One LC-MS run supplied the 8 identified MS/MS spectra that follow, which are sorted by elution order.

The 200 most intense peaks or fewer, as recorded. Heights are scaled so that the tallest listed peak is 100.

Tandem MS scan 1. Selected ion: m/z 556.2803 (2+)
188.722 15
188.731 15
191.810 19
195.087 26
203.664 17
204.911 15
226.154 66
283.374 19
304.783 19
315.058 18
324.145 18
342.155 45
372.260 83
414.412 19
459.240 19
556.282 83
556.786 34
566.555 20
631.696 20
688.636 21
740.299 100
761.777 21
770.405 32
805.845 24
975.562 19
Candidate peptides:
1. HGFPDADPKK - fairly confident, 90%
Calculated monoisotopic mass: 1110.5458 Da
Matched peaks:
740.299,b7
556.282,precursor^2
372.260,y3
226.154,int PK
342.155,b3
556.786,precursor^2 M+1
770.405,y7
195.087,b2
459.240,y8^2
324.145,b3-H2O

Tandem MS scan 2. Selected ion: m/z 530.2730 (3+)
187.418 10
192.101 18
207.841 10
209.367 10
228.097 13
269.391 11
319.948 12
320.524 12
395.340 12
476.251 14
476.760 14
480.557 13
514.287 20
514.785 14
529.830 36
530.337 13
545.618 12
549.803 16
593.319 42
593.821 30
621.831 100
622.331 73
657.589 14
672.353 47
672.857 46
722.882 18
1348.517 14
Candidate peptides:
1. GSTTGSASGSSLRPAPR - fairly confident, 90%
Calculated monoisotopic mass: 1587.7965 Da
Matched peaks:
621.831,y13^2
622.331,y13^2 M+1
672.353,y14^2
672.857,y14^2 M+1
593.319,y12^2
593.821,y12^2 M+1
514.287,y10^2
722.882,y15^2
549.803,y11^2
514.785,y10^2 M+1
228.097,b3-H2O

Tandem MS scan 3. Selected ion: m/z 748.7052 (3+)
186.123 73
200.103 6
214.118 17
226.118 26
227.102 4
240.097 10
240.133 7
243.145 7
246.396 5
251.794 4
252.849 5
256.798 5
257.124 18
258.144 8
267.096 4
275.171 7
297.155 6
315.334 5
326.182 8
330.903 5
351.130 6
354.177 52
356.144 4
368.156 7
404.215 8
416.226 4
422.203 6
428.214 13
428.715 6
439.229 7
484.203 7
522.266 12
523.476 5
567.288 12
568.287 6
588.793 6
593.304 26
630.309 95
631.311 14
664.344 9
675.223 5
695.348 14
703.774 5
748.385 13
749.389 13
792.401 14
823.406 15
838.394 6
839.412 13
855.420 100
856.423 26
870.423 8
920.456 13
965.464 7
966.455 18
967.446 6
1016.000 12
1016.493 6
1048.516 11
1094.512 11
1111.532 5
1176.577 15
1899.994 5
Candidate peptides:
1. NVPGAQPAAAQQQQPQPEEQK - fairly confident, 90%
Calculated monoisotopic mass: 2243.0931 Da
Matched peaks:
855.420,y7
630.309,y5
186.123,a2
354.177,int QQP
226.118,int QP
856.423,y7 M+1
257.124,int QQ
966.455,y8-NH3
214.118,b2
631.311,y5 M+1
839.412,y15^2
428.214,y7^2
567.288,b6
1016.000,y19^2
522.266,int PGAQPA
1094.512,y9-NH3
664.344,b7
258.144,y2-NH3
404.215,y3
965.464,y8-H2O
439.229,b5
275.171,y2
484.203,int QPEE
240.133,int PAA
200.103,int AQ
568.287,b6 M+1
297.155,int AQP
422.203,b5-NH3
838.394,y7-NH3
1016.493,y19^2 M+1
428.715,y7^2 M+1
1111.532,y9
356.144,int PEE
227.102,int PE

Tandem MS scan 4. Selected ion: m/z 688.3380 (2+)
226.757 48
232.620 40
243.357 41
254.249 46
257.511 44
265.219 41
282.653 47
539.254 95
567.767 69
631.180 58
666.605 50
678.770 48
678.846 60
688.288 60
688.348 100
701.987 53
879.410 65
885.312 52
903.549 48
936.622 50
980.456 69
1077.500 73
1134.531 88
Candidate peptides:
1. AAVGPTDDAASVSSK - fairly confident, 90%
Calculated monoisotopic mass: 1374.6627 Da
Matched peaks:
539.254,y11^2
1134.531,y12
1077.500,y11
567.767,y12^2
980.456,y10
879.410,y9

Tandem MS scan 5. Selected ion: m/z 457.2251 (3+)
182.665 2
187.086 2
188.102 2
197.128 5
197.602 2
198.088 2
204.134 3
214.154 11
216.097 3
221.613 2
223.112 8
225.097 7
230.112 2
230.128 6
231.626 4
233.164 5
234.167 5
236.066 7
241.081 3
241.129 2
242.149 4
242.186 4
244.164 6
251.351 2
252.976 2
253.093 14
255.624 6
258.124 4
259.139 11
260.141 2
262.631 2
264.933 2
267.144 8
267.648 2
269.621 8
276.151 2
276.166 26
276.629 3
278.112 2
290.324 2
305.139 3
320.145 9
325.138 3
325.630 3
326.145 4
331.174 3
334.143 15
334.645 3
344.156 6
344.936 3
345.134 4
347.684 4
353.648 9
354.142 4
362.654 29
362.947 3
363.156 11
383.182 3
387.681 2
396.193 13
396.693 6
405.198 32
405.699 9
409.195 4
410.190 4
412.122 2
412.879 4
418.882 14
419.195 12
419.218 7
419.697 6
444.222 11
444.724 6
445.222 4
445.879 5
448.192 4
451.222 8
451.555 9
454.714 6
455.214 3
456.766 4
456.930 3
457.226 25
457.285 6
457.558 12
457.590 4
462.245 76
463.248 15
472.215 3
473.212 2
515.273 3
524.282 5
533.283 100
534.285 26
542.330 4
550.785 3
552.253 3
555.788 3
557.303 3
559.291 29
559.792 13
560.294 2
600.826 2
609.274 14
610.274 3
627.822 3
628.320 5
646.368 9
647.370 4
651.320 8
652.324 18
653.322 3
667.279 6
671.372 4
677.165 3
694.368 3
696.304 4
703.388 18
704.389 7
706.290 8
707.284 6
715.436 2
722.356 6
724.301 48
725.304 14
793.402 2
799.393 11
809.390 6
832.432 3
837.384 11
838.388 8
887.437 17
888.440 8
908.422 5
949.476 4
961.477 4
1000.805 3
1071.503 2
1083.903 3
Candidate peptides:
1. DHREEGLAWTR - confident, 99%
Calculated monoisotopic mass: 1368.6535 Da
Matched peaks:
533.283,y4
462.245,y3
724.301,b6
362.654,b6^2
559.291,y9^2
276.166,y2
534.285,y4 M+1
457.226,precursor^3
703.388,y6
463.248,y3 M+1
334.143,b5^2
418.882,y10^3
725.304,b6 M+1
253.093,b2
559.792,y9^2 M+1
419.195,b7^2
457.558,precursor^3 M+1
363.156,b6^2 M+1
259.139,y2-NH3
837.384,b7
451.555,precursor-H2O^3 M+1
353.648,b6-H2O^2
646.368,y5
706.290,b6-H2O
223.112,y3-NH3^2
451.222,precursor-H2O^3
838.388,b7 M+1
269.621,b4^2
267.144,y4^2
419.218,y10^3 M+1
704.389,y6 M+1
225.097,a2
809.390,a7
667.279,b5
419.697,b7^2 M+1
230.128,int AW-CO
454.714,b8^2
908.422,b8
231.626,y3^2
647.370,y5 M+1
354.142,b6-NH3^2
242.149,int GLA
409.195,b3
410.190,b7-H2O^2
258.124,int AW
961.477,y8
696.304,a6
832.432,y7
472.215,int REEG
325.138,b5-H2O^2
552.253,int HREE
515.273,y4-H2O
455.214,b8^2 M+1
334.645,b5^2 M+1
325.630,b5-NH3^2
627.822,y10^2
267.648,y4^2 M+1
560.294,y9^2 M+2
260.141,y2-NH3 M+1

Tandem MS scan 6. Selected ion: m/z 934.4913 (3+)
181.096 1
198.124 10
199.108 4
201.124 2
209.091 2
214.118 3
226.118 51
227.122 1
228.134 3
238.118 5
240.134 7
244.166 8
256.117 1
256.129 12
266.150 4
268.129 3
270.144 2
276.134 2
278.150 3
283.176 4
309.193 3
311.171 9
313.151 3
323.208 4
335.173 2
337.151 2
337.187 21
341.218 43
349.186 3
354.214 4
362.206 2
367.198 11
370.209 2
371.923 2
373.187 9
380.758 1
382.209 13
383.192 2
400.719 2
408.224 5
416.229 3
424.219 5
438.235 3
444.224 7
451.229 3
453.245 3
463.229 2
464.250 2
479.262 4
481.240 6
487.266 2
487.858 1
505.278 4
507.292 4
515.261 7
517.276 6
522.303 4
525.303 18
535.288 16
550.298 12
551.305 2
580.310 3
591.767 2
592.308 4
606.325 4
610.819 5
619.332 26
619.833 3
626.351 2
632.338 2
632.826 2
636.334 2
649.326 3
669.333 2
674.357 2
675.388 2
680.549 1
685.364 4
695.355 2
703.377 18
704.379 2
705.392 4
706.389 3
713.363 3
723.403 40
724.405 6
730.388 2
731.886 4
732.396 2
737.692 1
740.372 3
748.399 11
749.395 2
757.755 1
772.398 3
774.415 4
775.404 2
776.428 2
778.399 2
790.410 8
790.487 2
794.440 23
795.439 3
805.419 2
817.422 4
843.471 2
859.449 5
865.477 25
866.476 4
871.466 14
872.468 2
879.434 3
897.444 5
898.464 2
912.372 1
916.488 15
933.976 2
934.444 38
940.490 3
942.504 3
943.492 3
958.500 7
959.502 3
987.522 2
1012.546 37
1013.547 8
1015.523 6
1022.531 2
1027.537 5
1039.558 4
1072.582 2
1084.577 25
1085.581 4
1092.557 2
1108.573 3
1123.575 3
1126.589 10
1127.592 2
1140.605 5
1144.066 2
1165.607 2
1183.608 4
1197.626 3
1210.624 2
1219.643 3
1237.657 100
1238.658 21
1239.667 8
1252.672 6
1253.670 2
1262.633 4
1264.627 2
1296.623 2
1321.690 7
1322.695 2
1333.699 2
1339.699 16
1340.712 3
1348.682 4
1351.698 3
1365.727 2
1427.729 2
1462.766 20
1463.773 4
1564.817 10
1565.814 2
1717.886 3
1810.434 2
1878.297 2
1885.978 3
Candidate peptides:
1. AAAPAPAPTPAPAPASPQPQFAAPTPSPPK - confident, 99%
Calculated monoisotopic mass: 2800.4548 Da
Matched peaks:
1237.657,y12
226.118,int PQ
341.218,y3
723.403,y7
1012.546,y10
619.332,y12^2
1084.577,b13
865.477,y9
794.440,y8
1238.658,y12 M+1
337.187,int APAP
1462.766,y14
525.303,y5
535.288,int PAPAPT
1339.699,b16
916.488,b11
382.209,b5
256.129,int PAS
550.298,b7
748.399,b9
367.198,int PAPT
198.124,int PQ-CO
1564.817,b18
1126.589,y23^2
311.171,b4
373.187,int PQF
1239.667,y12 M+2
1013.547,y10 M+1
244.166,y2
444.224,int PQFA
1321.690,b16-H2O
515.261,int PQFAA
240.134,int AAP
481.240,int PASPQ
1252.672,b15
724.405,y7 M+1
610.819,y12-NH3^2
238.118,int PAS-H2O
1140.605,y11
1027.537,y21^2
424.219,int PAPAS
859.449,y17^2
731.886,y14^2
479.262,b6
199.108,int PT
705.392,y7-H2O
1463.773,y14 M+1
522.303,a7
1085.581,b13 M+1
1348.682,y13-NH3
354.214,a5
507.292,y5-H2O
283.176,a4
505.278,int PAPAPA
866.476,y9 M+1
323.208,y3-H2O
266.150,int PAP
1717.886,y17
1219.643,y12-H2O
313.151,int SPQ
943.492,y19^2
1123.575,y11-NH3
619.833,y12^2 M+1
795.439,y8 M+1
451.229,int PQPQ
1340.712,b16 M+1
1885.978,y19
706.389,y7-H2O M+1
214.118,b3
775.404,y15^2
1253.670,b15 M+1
730.388,b9-H2O
669.333,int PQPQFA
1322.695,b16-H2O M+1
1365.727,y13
1210.624,y25^2
383.192,int PTPS
776.428,y8-H2O
270.144,int APT
626.351,y6
276.134,int QF
674.357,y13-H2O^2
1565.814,b18 M+1
362.206,y7^2
464.250,int PAPTP
551.305,b7 M+1
227.122,int PQ M+1
181.096,int PT-H2O

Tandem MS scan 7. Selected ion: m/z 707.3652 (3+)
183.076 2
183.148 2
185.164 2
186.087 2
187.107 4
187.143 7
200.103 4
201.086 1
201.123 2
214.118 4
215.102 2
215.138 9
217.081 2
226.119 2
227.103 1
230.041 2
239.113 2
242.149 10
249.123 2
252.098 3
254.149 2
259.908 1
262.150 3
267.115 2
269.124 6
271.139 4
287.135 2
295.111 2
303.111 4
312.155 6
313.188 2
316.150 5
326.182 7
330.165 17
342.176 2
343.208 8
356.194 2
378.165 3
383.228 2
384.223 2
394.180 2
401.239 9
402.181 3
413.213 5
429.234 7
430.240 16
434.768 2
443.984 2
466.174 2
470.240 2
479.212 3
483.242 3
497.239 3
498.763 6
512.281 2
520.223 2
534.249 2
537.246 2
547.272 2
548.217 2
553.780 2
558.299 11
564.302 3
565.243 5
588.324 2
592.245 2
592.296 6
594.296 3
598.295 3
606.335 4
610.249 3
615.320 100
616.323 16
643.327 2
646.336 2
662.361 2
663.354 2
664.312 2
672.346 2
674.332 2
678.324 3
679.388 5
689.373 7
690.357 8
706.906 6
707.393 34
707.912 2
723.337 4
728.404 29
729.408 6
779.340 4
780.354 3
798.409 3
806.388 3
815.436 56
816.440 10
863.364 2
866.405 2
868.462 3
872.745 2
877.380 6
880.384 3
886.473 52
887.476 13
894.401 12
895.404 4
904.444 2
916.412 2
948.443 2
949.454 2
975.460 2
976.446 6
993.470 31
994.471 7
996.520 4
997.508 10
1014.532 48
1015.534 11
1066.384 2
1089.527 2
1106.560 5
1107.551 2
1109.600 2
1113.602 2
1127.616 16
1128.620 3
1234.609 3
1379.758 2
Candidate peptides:
1. ITDVYMGNVLQASIGQSPAR - confident, 99%
Calculated monoisotopic mass: 2119.0732 Da
Matched peaks:
615.320,y6
815.436,y8
886.473,y9
1014.532,y10
993.470,b9
728.404,y7
330.165,b3
430.240,y4
616.323,y6 M+1
1127.616,y11
887.476,y9 M+1
894.401,b8
1015.534,y10 M+1
558.299,y5
242.149,int LQ
816.440,y8 M+1
997.508,y10-NH3
215.138,b2
401.239,a4
343.208,y3
994.471,b9 M+1
326.182,y3-NH3
187.143,a2
429.234,b4
729.408,y7 M+1
312.155,b3-H2O
592.296,b5
498.763,y10-H2O^2
877.380,b8-NH3
269.124,int QAS-H2O
976.446,b9-NH3
413.213,y4-NH3
1106.560,b10
316.150,int TDV
187.107,int DV-CO
271.139,y5-NH3^2
723.337,b6
996.520,y10-H2O
303.111,int MGN
200.103,int QA
214.118,int NV
895.404,b8 M+1
868.462,y9-H2O
479.212,int TDVY
780.354,b7
564.302,a5
598.295,y6-NH3
1128.620,y11 M+1
1234.609,b11
402.181,int MGNV
378.165,int DVY
798.409,y8-NH3
313.188,int LQA
384.223,int GNVL
866.405,a8
394.180,int VYM
1109.600,y11-H2O
1089.527,b10-NH3
267.115,int YM-CO
295.111,int YM
217.081,int TD
186.087,int GQ
287.135,int QAS
975.460,b9-H2O
201.123,int SI
466.174,int YMGN
356.194,y7-NH3^2
215.102,int DV

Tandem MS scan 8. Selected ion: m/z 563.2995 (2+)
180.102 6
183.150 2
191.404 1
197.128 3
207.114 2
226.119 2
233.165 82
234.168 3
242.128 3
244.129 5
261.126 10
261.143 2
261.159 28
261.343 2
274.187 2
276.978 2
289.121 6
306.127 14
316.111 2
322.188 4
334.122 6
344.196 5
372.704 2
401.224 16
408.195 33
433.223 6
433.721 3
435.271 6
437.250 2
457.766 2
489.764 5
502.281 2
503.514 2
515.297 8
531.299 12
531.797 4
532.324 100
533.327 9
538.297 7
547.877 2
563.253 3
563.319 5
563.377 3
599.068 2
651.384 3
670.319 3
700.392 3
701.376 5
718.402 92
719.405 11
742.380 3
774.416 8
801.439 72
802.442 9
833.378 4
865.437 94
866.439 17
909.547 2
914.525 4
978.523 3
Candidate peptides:
1. FIM[+15.9949]WPLFR - confident, 99%
Calculated monoisotopic mass: 1124.5841 Da
Matched peaks:
532.324,y4
865.437,y6
718.402,y5
233.165,a2
801.439,y6-CH4SO
408.195,b3
261.159,b2
866.439,y6 M+1
401.224,y6-CH4SO^2
306.127,int M[+15.9949]W-CO
531.299,precursor-CH4SO^2
719.405,y5 M+1
261.126,int IM[+15.9949]
802.442,y6-CH4SO M+1
533.327,y4 M+1
515.297,y4-NH3
334.122,int M[+15.9949]W
433.223,y6^2
435.271,y3
701.376,y5-NH3
489.764,y7^2
344.196,b3-CH4SO
914.525,y7-CH4SO
322.188,y2
531.797,precursor-CH4SO^2 M+1
978.523,y7
234.168,a2 M+1
433.721,y6^2 M+1
457.766,y7-CH4SO^2

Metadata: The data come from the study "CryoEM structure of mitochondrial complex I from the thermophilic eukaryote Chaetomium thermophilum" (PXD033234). Source species: Thermochaetoides thermophila. Purified complex I reduced with TCEP, alkylated with IAA, digested on S-Trap, C18 desalted; nanoLC on 50 cm C18 column, 45 min gradient, Orbitrap Fusion Lumos data-dependent HCD. Sample details: material: purified mitochondrial complex I. The enzyme used for digestion was trypsin. Fragmentation was carried out by HCD, with Orbitrap Fusion Lumos as the instrument.